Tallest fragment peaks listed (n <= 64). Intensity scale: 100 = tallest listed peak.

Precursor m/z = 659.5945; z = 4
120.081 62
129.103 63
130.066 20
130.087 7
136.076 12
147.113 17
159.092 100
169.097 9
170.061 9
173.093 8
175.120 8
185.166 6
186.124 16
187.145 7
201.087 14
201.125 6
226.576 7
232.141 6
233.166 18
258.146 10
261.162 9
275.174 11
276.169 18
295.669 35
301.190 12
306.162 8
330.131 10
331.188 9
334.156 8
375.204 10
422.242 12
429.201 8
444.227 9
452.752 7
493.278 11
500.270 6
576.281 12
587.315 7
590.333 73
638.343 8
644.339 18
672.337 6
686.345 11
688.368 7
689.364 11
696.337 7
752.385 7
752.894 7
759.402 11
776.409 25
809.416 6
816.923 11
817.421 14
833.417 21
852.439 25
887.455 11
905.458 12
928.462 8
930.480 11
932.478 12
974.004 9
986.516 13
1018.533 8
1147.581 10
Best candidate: GKNEFLSGVAEEVKEIEWPAFQK
ID confidence: secure
Modifications: none | Formula: C121H183N29O37 | Theoretical neutral mass: 2634.3330 Da | Share of listed intensity explained: 76% | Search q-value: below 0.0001 | Observed mass: 2634.349 Da
Labelled peaks: 120.081 (imm. F); 129.103 (y1-H2O); 130.087 (y1-NH3); 147.113 (y1); 159.092 (imm. W); 169.097 (b2-NH3); 173.093 (int(AE-CO)); 186.124 (b2); 201.087 (int(AE)); 201.125 (int(LS)); 233.166 (int(FL-CO)); 258.146 (y2-NH3); 261.162 (int(FL)); 275.174 (y2); 295.669 (y5^2+); 330.131 (int(AEE)); 422.242 (y3); 429.201 (int(VAEE)); 444.227 (y7-H2O^2+); 493.278 (y4); 500.270 (int(KEIE)); 576.281 (b5); 590.333 (y5); 638.343 (y10^2+); 672.337 (b6-NH3); 689.364 (b6); 752.385 (y12^2+); 776.409 (y6); 809.416 (b15^2+); 816.923 (y13^2+); 817.421 (y21^3+); 833.417 (b8); 852.439 (y14^2+); 887.455 (y7-H2O); 905.458 (y7); 930.480 (b17^2+); 932.478 (b9); 974.004 (y17^2+); 1018.533 (y8); 1147.581 (y9)

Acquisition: This sample is of Arabidopsis thaliana origin. Experimental condition: strain: Col-0; genotype: wild type; treatment: 15N metabolic labelling. Enzymatic digestion was performed using trypsin. The spectra come from Orbitrap Exploris 240, and fragmentation was by HCD.